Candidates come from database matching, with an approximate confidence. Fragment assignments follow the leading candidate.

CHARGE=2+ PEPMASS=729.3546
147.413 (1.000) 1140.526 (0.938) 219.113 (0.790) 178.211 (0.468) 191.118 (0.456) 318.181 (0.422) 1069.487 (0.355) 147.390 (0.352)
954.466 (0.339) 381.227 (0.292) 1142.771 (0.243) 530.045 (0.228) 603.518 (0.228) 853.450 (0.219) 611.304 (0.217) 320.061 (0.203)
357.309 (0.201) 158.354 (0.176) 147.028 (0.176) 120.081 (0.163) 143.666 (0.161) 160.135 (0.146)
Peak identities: y3 +PHK (381.227), y8 (954.466), y9 +D (1069.487), y10 +A (1140.526), b2 +AF (219.113), b3 +V (318.181), y11-H2O²⁺ (611.304), a2 (191.118), immonium F (120.081)
Top candidate: AFVADSQDDKPHK - good
Mods: none
Chemical formula: C63H96N18O22
Precursor error: -0.0 ppm
Matched intensity: 51%
Bonds covered: 5 of 12
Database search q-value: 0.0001
Precursor neutral mass: 1456.695 Da
Order not fixed by the main ion series: A1-F2, S6-K10, P11-K13

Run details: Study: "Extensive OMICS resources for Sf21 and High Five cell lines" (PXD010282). Species listed for the study: Spodoptera frugiperda and Trichoplusia ni. The sample: strain: High Five; material: cells; extract: tryptic peptides, high pH reversed-phase prefractionated; method: MaxQuant Andromeda peak list, HCD FTMS. Peptides were generated by digestion with trypsin. Processing: isotope clusters collapsed and converted to charge 1; other peaks left as measured.